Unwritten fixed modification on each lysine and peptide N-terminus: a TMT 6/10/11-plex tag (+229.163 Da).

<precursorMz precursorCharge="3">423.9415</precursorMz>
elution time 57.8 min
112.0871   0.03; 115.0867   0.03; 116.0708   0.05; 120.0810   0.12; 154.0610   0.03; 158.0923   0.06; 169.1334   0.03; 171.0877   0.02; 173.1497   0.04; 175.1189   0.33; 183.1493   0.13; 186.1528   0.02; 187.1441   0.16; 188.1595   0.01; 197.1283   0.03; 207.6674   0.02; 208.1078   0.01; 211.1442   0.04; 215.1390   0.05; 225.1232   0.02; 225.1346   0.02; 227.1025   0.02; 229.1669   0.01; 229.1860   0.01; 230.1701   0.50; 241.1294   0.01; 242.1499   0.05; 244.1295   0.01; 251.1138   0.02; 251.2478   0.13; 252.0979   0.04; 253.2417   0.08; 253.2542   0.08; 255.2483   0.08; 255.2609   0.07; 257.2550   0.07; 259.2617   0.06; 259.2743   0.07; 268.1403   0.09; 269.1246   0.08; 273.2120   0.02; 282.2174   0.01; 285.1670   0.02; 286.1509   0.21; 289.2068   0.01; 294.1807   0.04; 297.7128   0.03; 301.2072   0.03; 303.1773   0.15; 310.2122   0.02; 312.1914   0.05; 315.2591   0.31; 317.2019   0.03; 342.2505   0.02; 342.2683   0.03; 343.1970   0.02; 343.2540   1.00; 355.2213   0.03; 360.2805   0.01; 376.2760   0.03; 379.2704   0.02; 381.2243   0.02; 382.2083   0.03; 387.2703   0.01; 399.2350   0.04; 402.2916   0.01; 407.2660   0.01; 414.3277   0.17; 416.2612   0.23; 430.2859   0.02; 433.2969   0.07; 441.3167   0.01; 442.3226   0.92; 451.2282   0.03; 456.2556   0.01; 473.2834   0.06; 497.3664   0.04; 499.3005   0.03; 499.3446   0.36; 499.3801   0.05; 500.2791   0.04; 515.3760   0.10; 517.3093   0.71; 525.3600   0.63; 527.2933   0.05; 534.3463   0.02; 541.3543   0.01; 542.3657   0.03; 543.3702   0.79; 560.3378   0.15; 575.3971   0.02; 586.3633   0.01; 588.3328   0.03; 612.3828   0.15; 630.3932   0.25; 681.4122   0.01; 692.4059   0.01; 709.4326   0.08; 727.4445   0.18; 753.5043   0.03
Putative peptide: LVTPLTLQR - 99%
Chemical formula: C55[13C]4H105N14[15N]O15
Mass error: +0.6 ppm
Intensity explained: 74%
Backbone bonds with an ion: 8 of 8
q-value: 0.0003
Neutral mass: 1268.803 Da
Ion assignments:
ion	m/z
imm. R-NH3	112.0871
y1-NH3	158.0923
y1	175.1189
int. PL-CO	183.1493
int. LT-CO	187.1441
int. LT-H2O	197.1283
int. PL	211.1442
int. LT	215.1390
cleaved tag	230.1701
int. LQ	242.1499
y2-H2O	285.1670
y2-NH3	286.1509
int. TPL-H2O	294.1807
y2	303.1773
int. TPL	312.1914
a1	315.2591
int. TLQ	343.1970
b1	343.2540
y6-H2O++	355.2213
y3-NH3	399.2350
a2	414.3277
y3	416.2612
b2	442.3226
y4-H2O	499.3005
y4-NH3	500.2791
a3	515.3760
y4	517.3093
b3-H2O	525.3600
b3	543.3702
y5-H2O	612.3828
y5	630.3932
y6-H2O	709.4326
y6	727.4445
b5	753.5043

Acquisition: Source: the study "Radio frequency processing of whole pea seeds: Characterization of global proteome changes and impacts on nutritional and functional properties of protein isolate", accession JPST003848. Source species: Lathyrus oleraceus subsp. oleraceus. Sample conditions: material: seed protein isolate. Enzyme used for proteolysis: trypsin. The measurements were made on Q Exactive.